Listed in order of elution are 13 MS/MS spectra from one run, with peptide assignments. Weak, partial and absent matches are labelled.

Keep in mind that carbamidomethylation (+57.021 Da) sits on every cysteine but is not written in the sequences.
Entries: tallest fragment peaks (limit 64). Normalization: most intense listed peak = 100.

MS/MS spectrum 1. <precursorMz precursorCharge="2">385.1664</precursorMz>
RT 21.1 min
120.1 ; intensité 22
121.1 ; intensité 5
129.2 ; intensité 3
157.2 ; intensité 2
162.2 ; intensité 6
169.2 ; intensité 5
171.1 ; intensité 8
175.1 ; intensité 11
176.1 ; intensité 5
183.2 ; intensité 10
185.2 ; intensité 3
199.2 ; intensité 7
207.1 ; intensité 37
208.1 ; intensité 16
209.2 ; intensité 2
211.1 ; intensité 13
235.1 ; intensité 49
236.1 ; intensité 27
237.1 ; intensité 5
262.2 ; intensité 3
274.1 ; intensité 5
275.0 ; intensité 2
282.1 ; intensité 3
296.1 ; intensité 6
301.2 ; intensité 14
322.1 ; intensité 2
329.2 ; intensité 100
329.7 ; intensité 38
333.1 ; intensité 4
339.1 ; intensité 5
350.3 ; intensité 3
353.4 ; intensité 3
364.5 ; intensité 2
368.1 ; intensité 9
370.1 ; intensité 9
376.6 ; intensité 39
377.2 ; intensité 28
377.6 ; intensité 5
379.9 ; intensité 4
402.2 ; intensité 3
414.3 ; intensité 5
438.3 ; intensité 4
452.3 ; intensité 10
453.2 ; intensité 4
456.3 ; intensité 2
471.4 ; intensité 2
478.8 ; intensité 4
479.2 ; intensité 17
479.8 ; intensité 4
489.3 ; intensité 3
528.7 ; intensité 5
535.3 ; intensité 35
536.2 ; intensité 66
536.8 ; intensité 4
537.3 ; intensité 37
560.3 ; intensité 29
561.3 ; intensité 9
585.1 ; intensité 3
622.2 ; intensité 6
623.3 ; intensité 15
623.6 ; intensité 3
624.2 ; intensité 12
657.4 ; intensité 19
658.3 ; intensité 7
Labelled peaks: no ion series assigned
Best match: no confident match

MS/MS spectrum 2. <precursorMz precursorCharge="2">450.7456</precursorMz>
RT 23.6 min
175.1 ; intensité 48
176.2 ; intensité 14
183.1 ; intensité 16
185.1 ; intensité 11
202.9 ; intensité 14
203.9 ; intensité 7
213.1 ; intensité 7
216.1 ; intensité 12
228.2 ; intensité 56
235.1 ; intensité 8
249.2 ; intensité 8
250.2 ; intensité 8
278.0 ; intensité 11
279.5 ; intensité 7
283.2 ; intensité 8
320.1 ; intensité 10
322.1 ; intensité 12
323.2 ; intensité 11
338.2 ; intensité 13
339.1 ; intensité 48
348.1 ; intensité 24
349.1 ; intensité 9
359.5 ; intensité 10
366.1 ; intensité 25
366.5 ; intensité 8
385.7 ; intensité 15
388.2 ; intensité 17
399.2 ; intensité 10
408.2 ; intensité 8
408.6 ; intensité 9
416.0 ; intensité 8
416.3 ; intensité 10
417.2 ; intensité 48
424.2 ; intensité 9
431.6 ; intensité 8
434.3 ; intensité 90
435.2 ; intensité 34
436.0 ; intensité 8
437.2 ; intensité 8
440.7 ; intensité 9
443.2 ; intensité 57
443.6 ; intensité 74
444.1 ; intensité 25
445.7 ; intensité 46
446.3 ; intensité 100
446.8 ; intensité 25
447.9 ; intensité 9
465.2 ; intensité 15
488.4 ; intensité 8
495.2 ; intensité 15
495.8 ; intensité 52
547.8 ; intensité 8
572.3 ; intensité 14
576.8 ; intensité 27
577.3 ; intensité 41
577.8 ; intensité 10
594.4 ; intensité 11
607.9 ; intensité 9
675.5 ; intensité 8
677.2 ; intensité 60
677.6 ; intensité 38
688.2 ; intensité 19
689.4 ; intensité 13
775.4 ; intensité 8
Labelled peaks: no ion series assigned
Best match: not identified

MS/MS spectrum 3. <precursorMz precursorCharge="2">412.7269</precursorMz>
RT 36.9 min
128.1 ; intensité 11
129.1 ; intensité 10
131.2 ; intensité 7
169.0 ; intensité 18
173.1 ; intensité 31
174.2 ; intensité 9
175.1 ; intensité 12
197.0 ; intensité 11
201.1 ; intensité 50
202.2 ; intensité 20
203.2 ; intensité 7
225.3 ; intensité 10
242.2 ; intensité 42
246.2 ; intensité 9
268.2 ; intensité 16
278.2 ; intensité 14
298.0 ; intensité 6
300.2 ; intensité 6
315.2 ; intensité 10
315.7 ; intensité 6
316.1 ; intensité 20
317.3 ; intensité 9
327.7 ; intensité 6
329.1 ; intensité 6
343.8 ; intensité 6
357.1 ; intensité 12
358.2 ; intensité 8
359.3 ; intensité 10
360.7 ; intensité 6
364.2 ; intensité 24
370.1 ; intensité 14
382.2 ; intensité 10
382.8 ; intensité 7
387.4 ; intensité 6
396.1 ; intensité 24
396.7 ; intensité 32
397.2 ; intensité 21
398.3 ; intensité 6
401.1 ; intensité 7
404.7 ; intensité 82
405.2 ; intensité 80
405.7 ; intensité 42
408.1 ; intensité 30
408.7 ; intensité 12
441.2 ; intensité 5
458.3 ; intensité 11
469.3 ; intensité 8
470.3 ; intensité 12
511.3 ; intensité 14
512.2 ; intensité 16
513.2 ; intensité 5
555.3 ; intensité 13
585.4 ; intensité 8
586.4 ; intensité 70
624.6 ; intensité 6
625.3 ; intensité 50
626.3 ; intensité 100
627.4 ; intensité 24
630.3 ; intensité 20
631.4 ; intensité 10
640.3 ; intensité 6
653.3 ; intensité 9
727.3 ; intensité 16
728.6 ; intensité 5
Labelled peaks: no ion series assigned
Best match: none found

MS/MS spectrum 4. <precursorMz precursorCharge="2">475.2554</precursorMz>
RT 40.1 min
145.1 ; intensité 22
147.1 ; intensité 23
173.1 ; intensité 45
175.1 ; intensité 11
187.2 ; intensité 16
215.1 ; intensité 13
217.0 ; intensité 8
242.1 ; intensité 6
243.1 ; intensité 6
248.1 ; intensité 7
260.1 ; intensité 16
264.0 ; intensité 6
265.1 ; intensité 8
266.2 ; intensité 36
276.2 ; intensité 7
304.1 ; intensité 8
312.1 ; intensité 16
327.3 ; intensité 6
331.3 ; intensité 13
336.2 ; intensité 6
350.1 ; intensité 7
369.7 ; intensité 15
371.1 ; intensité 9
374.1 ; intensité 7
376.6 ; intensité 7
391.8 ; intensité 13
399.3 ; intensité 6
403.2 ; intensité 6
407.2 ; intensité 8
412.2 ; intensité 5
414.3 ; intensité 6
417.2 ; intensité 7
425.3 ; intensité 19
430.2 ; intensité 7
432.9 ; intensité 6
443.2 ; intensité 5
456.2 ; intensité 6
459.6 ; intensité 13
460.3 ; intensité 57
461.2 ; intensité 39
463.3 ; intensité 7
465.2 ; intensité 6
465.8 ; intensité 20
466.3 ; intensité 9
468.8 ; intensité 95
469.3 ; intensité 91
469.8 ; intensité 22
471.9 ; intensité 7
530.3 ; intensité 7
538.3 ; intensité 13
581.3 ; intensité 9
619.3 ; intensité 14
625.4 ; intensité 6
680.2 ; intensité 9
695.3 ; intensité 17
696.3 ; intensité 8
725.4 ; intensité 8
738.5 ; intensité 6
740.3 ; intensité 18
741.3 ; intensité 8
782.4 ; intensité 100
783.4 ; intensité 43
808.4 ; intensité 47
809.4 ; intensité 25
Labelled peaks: no ion series assigned
Best match: not identified

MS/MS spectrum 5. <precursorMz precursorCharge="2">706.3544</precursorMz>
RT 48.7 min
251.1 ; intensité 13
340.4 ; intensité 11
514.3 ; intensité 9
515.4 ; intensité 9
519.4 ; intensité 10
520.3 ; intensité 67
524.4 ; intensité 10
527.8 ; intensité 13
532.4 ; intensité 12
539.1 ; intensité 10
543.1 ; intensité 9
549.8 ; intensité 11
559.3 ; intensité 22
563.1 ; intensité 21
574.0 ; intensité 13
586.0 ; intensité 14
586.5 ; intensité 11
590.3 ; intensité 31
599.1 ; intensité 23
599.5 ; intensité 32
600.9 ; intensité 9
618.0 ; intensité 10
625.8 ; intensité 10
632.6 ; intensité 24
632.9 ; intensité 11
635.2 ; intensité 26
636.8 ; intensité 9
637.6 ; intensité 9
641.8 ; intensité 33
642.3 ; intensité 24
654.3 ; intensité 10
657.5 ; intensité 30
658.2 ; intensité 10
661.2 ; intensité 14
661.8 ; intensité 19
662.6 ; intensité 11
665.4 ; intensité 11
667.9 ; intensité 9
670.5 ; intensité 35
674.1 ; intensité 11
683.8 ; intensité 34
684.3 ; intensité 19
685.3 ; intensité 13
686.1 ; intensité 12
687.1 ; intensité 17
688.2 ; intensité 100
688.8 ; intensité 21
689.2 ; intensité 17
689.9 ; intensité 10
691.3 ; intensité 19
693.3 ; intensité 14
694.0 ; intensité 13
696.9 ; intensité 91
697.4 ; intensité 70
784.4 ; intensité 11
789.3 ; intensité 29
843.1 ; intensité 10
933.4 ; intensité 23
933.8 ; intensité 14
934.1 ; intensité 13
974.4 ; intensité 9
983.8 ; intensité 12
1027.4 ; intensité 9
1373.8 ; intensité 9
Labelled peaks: no ion series assigned
Best match: unknown

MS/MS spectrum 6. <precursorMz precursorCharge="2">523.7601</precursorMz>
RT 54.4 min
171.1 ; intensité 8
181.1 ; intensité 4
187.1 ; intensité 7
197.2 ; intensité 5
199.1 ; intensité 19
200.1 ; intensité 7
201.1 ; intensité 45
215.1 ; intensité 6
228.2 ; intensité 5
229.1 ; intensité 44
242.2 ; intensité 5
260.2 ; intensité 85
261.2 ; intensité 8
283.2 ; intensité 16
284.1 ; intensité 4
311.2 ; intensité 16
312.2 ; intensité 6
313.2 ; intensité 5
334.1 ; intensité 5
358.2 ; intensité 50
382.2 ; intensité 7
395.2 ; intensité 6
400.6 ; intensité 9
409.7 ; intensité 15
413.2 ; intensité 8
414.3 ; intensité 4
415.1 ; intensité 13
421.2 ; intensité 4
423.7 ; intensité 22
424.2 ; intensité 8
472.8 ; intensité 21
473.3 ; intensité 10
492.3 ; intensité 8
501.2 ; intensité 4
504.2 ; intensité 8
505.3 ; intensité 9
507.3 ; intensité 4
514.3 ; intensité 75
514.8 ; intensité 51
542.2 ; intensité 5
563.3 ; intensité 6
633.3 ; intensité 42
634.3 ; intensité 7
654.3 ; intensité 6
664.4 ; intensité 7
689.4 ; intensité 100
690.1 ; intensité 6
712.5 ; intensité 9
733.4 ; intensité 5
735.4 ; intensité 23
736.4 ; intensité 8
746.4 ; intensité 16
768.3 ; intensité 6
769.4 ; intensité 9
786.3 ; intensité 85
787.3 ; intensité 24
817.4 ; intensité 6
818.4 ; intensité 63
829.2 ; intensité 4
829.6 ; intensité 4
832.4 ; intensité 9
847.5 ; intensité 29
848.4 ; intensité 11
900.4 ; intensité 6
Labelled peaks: y2 (260.2), y5 (505.3), y7 (689.4), y8 (818.4), y8^2 (409.7), b2 (229.1), b3 (358.2), b5 (542.2), b9 (900.4), y2-H2O (242.2), b8-H2O (769.4), a2 (201.1), prec-H2O^2 (514.8)
Best match: DIEPSGGMIK
Match probability: 0.70
Other contenders: anything else (confidence 0.30)

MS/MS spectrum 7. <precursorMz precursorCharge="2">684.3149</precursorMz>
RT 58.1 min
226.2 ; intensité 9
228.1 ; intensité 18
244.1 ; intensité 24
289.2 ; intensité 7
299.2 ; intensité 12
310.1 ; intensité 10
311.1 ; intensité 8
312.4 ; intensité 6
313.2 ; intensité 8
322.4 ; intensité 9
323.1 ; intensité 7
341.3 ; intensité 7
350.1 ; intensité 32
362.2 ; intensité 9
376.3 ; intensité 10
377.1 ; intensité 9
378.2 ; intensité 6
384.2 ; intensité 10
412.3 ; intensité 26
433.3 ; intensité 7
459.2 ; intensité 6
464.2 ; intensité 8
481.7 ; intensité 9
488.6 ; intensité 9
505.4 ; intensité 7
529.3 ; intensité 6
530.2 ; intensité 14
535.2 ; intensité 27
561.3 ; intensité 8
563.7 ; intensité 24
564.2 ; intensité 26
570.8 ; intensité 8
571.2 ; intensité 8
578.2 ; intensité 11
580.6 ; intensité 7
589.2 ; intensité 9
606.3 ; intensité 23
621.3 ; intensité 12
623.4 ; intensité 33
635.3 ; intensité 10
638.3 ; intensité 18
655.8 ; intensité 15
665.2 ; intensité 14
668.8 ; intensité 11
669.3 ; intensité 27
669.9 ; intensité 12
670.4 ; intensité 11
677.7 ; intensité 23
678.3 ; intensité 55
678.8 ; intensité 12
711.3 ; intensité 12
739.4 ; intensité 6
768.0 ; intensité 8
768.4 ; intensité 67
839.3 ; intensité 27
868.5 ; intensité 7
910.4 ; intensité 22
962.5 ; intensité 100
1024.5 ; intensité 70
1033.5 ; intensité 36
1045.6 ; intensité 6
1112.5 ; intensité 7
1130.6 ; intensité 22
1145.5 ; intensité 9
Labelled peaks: no ion series assigned
Best match: not identified

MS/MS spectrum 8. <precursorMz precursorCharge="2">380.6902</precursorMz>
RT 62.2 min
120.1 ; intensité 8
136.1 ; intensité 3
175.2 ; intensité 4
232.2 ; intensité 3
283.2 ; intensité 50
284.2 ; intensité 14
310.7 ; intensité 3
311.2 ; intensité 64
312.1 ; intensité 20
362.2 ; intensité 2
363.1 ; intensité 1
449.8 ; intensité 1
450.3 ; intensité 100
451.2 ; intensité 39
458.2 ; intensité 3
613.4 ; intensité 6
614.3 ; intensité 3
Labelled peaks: no ion series assigned
Best match: no confident match

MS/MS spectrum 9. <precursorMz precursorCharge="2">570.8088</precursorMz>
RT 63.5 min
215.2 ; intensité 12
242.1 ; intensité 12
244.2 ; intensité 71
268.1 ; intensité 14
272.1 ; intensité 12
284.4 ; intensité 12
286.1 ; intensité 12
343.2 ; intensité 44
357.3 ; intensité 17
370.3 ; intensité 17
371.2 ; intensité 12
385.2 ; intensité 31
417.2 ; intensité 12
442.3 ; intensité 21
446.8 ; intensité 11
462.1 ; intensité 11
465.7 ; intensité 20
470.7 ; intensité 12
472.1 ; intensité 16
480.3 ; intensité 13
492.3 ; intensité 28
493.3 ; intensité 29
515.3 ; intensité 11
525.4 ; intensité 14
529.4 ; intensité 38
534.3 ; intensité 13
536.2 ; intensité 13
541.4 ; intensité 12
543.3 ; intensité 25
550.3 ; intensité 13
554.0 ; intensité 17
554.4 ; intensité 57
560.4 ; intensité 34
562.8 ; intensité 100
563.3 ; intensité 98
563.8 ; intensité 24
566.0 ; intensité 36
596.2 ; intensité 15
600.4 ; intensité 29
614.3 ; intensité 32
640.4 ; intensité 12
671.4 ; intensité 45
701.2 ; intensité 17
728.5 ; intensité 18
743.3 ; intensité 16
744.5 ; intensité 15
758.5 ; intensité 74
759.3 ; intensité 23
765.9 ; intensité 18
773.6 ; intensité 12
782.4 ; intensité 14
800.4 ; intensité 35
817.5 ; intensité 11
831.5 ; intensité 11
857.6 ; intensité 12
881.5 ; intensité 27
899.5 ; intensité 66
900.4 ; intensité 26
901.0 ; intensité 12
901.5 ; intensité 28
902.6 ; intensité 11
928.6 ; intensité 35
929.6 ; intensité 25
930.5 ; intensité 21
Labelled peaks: y5 (743.3), y6 (800.4), y7 (899.5), b2 (242.1), b5 (554.4), b7 (831.5), y7+i (900.4)
Best match: QLVGRYNYK
Match probability: 0.35
Other contenders: WTAAAPPSLAR (confidence 0.30); anything else (confidence 0.35)
More than one peptide fits the precursor and some of the fragments.

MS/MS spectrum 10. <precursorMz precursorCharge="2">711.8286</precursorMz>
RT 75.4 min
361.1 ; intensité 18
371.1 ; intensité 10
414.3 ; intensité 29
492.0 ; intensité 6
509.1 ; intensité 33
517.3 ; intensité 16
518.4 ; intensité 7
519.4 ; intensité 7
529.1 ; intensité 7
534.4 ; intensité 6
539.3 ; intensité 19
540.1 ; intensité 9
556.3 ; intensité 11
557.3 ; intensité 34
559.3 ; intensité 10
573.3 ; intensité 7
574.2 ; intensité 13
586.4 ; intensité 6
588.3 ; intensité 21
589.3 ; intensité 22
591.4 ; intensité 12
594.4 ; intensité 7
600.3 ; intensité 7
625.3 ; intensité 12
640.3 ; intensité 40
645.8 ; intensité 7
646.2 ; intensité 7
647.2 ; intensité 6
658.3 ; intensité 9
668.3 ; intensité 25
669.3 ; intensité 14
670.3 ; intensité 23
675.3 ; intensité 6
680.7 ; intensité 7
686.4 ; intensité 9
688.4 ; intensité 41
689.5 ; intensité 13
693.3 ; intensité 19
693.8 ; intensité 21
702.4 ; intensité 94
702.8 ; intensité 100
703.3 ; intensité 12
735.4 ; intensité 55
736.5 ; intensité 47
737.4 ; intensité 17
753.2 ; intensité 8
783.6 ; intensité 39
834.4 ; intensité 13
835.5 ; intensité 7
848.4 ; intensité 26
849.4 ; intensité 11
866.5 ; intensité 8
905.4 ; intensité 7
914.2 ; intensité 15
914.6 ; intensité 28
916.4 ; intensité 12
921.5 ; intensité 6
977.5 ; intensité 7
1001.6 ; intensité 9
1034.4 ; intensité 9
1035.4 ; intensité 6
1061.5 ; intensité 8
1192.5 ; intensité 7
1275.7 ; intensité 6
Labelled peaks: y4 (509.1), y5 (640.3), y6 (753.2), y7 (866.5), b5 (557.3), b6 (670.3), b7 (783.6), b8 (914.6), b9 (1001.6), y4-NH3 (492.0), y7-H2O (848.4), y8-H2O (977.5), b5-H2O (539.3), prec-H2O^2 (702.8), y7-H2O+i (849.4)
Best match: AKVEELLMSCEN
Match probability: 0.90
Mass error: -7.3 ppm

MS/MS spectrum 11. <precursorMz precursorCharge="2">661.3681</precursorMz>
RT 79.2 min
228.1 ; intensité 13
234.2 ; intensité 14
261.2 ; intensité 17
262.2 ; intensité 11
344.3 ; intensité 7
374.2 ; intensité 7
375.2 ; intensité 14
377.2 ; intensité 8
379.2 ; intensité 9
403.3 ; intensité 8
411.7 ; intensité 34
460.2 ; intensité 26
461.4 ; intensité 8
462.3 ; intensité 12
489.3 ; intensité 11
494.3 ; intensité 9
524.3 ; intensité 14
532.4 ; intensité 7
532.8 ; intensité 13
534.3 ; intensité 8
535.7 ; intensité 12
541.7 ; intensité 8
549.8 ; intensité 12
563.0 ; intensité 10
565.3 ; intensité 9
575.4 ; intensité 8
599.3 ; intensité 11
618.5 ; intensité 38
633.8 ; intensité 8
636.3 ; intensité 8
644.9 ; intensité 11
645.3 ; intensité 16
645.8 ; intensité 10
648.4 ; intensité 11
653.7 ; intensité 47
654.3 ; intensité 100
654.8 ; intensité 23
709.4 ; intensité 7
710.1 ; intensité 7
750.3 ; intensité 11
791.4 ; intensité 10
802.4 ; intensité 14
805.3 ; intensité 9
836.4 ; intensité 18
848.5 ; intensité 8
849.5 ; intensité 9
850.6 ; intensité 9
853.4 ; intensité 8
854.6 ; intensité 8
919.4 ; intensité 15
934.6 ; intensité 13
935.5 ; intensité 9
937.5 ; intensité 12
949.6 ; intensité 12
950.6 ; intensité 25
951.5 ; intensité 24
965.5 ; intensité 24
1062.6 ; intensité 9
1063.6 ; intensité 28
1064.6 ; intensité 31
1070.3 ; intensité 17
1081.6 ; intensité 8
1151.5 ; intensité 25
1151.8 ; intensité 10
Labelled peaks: no ion series assigned
Best match: no peptide assigned

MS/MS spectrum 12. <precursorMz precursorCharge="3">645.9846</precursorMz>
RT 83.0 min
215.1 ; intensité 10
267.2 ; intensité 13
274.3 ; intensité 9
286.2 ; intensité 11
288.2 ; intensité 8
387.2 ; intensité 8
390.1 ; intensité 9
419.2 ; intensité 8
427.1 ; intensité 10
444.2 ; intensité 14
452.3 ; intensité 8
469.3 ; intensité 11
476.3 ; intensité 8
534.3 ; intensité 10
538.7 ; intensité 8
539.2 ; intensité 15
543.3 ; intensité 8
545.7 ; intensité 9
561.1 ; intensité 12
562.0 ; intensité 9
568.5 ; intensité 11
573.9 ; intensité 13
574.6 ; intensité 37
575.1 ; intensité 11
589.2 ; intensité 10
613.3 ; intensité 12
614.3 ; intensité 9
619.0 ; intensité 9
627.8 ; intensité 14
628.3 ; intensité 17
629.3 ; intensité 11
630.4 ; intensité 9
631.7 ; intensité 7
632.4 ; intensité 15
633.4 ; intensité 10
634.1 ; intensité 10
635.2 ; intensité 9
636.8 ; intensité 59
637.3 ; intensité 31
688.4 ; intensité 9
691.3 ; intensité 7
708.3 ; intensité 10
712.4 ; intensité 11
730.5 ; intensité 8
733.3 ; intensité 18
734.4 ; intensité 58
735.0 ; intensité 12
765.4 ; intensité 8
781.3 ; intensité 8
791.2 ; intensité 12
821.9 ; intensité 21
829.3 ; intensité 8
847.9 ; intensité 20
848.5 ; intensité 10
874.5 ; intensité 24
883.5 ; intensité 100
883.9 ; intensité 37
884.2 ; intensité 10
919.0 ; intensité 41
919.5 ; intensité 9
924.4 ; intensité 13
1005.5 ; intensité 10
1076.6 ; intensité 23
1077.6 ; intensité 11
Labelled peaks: y5^2 (274.3), y12^2 (691.3), y13^2 (734.4), y14^2 (791.2), y15^2 (847.9), y16^2 (883.5), y17^2 (919.0), y17^3 (613.3), b5 (469.3), b9^2 (444.2), b5-NH3 (452.3)
Best match: VAANLSDESGKWMEGITK
Match probability: 0.99
Mass error: -4.5 ppm

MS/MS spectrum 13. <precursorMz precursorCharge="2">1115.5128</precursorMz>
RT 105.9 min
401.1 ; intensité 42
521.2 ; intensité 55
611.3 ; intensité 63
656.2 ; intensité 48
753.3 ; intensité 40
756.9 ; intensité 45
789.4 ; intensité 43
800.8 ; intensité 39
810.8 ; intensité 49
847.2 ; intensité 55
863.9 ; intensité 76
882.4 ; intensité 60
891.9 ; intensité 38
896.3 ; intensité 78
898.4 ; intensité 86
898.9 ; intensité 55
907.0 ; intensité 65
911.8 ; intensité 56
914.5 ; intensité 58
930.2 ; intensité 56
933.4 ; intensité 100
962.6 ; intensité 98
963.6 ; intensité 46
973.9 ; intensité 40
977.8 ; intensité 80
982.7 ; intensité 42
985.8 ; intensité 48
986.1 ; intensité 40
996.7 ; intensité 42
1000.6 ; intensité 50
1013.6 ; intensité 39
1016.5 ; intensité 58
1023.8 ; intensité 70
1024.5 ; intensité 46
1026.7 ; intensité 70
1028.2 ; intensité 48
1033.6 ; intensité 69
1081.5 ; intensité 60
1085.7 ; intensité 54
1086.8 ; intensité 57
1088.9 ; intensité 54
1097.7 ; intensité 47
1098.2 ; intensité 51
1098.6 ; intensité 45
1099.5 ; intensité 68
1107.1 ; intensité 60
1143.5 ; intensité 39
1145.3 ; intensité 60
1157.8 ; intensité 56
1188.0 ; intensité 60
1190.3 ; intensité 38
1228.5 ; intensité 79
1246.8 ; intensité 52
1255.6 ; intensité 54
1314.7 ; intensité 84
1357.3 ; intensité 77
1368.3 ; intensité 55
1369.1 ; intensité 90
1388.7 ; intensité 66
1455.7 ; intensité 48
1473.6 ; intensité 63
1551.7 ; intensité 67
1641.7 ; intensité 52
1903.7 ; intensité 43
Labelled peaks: no ion series assigned
Best match: unassigned

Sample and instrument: Taxonomy: Prymnesium parvum. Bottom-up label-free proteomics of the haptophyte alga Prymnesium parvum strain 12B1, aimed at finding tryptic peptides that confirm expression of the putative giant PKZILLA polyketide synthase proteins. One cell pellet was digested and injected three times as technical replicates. Experimental condition: strain: 12B1; material: lyophilized cell pellet; extract: tryptic peptides (urea/SDS lysate). Proteins were digested with trypsin. Acquisition details: instrument Orbitrap Fusion, fragmentation CID. The fragment scans are low resolution (about ±0.5 m/z).